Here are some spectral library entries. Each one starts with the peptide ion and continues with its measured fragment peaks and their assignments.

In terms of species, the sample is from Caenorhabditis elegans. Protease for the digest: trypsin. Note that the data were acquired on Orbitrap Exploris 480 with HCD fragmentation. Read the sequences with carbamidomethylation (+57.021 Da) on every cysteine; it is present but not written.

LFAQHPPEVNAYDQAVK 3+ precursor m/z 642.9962
120.080/100.0 Imm-F
129.102/30.3 y1-H2O
136.076/26.4 Imm-Y
147.112/23.8 y1
173.128/13.8
175.119/23.1
187.144/20.3
200.103/31.6 int(AQ)
233.164/94.0 a2
235.115/9.5
241.549/10.3
260.198/22.1
261.159/29.8 b2
313.184/45.5
331.233/25.9
337.161/39.8 int(AQH)
384.222/79.9
444.316/31.4
445.275/18.3 y4
469.313/21.0
497.307/49.7
560.295/16.4 y5
657.312/11.4 y12-NH3^2+
665.832/35.6 y12^2+
666.345/22.3
723.354/15.0 y6
734.361/15.4 y13^2+
794.404/17.5 y7
814.384/19.5
825.420/11.0
833.916/17.3 y15^2+
834.408/22.6
886.402/16.1
907.446/16.9 y16^2+
908.451/33.3 y8
920.438/14.7
1233.621/18.4 y11
1330.671/58.7 y12
1649.109/12.0
Probability correct: 0.99

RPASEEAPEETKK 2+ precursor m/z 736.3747
129.101/100.0 y1-H2O
130.085/11.7 y1-NH3
147.112/27.9 y1
157.107/13.6
212.139/6.2 int(TK-H2O)
224.677/4.2
227.101/4.6 int(PE)
230.148/24.5 int(TK)
254.161/6.2 b2
257.197/3.3 y2-H2O
275.206/19.6 y2
313.059/3.7
330.142/3.7
356.142/7.9 int(PEE)
358.237/4.1
362.955/3.3
376.253/26.6 y3
457.194/4.1 int(PEET)
505.296/9.6 y4
541.272/5.1 b5
548.744/7.8 b10^2+
569.147/4.1
585.287/7.5 int(PEETK)
599.272/6.9 b11^2+
654.312/9.6 b12-H2O^2+
663.318/7.9 b12^2+
670.313/15.0 b6
672.321/26.5
706.857/7.2
707.331/4.5
713.370/6.1 y6-H2O
714.350/4.7
718.361/5.2
727.362/54.9 parent-H2O^2+
727.860/69.3 parent-NH3^2+
731.389/9.8 y6
741.349/38.8 b7
802.425/11.0 y7
931.453/4.2
939.413/3.8
967.440/31.6 b9
1068.500/7.0
1079.491/5.7
1096.489/61.4 b10
1153.517/11.6
1169.544/11.2 a11
1170.529/4.7
1179.526/14.0 b11-H2O
1197.529/49.1 b11
1315.633/13.2 y12
1325.630/25.3 b12
Probability correct: 0.99

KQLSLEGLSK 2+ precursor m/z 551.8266
120.080/3.4
129.065/3.8
129.102/100.0 y1-H2O
130.086/8.2 y1-NH3
136.075/17.8
147.112/21.5 y1
149.023/2.1
197.127/3.6
197.164/3.4
205.096/3.0
214.155/2.8 int(QL-CO)
215.136/2.2
216.133/6.8 y2-H2O
222.122/6.9
234.143/26.2 y2
239.148/15.8 b2-H2O
240.132/19.5 b2-NH3
242.149/3.8 int(QL)
247.107/5.4
257.160/8.3 b2
275.100/3.3
278.113/2.2
322.186/3.3
339.141/3.6
347.229/3.9 y3
353.217/2.9 b3-NH3
370.245/6.0 b3
387.187/4.2 int(SLEG)
389.144/4.0
404.250/14.2 y4
453.181/12.4
457.274/2.3 b4
478.772/6.6 b9^2+
482.259/3.3
487.293/2.6
500.270/3.8
515.280/2.3 y5-H2O
524.259/3.9
533.292/8.9 y5
534.311/8.0
534.800/8.4
542.819/7.8 parent-H2O^2+
543.312/24.0 parent-NH3^2+
543.409/2.4
570.349/2.1
600.379/4.1
628.326/2.6
646.373/8.8 y6
682.392/4.0
696.397/5.5
699.410/3.7 b6
733.405/37.0 y7
756.419/6.8 b7
828.480/4.3 y8-H2O
841.505/3.6 a8
846.489/68.3 y8
848.486/2.7
851.495/3.2 b8-H2O
869.497/9.9 b8
956.534/10.3 b9
957.521/22.9 y9-NH3
974.548/40.6 y9
974.795/2.7
985.520/3.4
Probability correct: 0.99

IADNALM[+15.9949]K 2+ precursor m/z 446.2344
120.080/64.9
120.091/4.7
129.102/63.0 y1-H2O
130.086/34.3 y1-NH3
136.075/11.8
147.112/77.3 y1
155.081/5.8
157.133/70.5 a2
159.076/5.7
173.091/7.9
175.119/9.0
183.076/7.3
185.127/37.3 b2
191.117/5.9
199.179/13.7
201.086/42.0
201.122/4.9
228.170/6.7
230.148/5.6 y2-CH4SO
239.112/5.3
244.165/14.5
246.180/39.6
254.149/8.9
282.145/5.3 b3-H2O
294.146/29.1 y2
300.154/15.3 b3
301.115/13.9 int(ADN)
317.217/15.0
343.230/5.9 y3-CH4SO
344.679/5.6
372.146/7.4
372.704/5.8
381.708/5.1
407.231/11.3 y3
414.198/10.4 b4
414.265/5.7
428.248/90.0
436.749/23.8
440.225/5.1
478.272/11.8 y4
485.234/4.9 b5
487.251/7.1
502.308/6.3
528.312/10.3 y5-CH4SO
528.776/5.7
560.776/4.7
592.309/15.9 y5
596.292/5.4
617.333/8.8
620.335/6.1
625.345/7.4
632.266/7.6
643.335/43.5 y6-CH4SO
665.257/16.0
690.318/5.9
691.344/16.4
707.336/55.1 y6
714.375/55.4 y7-CH4SO
745.376/7.5
753.442/20.0
761.357/4.8
763.427/7.2
778.374/100.0 y7
845.446/6.9
Probability correct: 0.99

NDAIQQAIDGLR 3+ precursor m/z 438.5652
120.080/27.6
141.538/10.1
167.681/10.4
173.127/100.0
175.118/20.6 y1
178.565/10.9
192.470/10.2
195.076/10.0
199.180/19.4
201.123/18.8
233.164/15.7
262.140/10.7
301.113/19.9 b3
329.178/12.4
329.703/24.9
345.222/25.8 y3
351.653/11.8
414.200/13.6 b4
435.267/17.4
460.252/37.2 y4
496.265/10.1
544.786/39.4
548.350/47.1
573.337/27.2 y5
617.346/20.0
644.374/15.1 y6
659.384/16.4
676.421/67.5
764.419/19.5
1262.018/10.4
Probability correct: 0.99